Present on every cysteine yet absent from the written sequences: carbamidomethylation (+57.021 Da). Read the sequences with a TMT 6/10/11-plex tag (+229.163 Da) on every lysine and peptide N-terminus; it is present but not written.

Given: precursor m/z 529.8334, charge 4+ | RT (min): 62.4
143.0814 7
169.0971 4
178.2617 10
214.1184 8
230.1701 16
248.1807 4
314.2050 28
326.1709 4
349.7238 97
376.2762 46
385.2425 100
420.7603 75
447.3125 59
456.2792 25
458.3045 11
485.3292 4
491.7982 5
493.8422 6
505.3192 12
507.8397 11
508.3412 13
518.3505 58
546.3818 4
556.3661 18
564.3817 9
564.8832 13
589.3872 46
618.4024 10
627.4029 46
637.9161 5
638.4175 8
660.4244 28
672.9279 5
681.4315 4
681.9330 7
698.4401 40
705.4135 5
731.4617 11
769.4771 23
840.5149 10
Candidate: KITNVLFSHLEK (confidence 90%)
Modifications: only the fixed ones; Theoretical neutral mass: 2115.3024 Da; Error: +1.0 ppm; Explained intensity: 17%; Bonds covered: 8 of 11; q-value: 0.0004; Taxon: Cricetulus griseus
Peak identities:
m/z 230.1701: whole tag
m/z 376.2762: y1
m/z 458.3045: b4^2+
m/z 505.3192: y2
m/z 507.8397: b5^2+
m/z 508.3412: b5^2+ isotope
m/z 564.3817: b6^2+
m/z 564.8832: b6^2+ isotope
m/z 618.4024: y3
m/z 637.9161: b7^2+
m/z 681.4315: b8^2+

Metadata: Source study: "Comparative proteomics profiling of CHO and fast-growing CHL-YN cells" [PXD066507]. The sample comes from Cricetulus griseus. Recorded for this sample: tmt channels: CHO-K1-IgG cells, CHL-YN-IgG cells, lung tissue (triplicates); fraction: 23. Digestion was done with trypsin. Acquired on Orbitrap Fusion Lumos with HCD.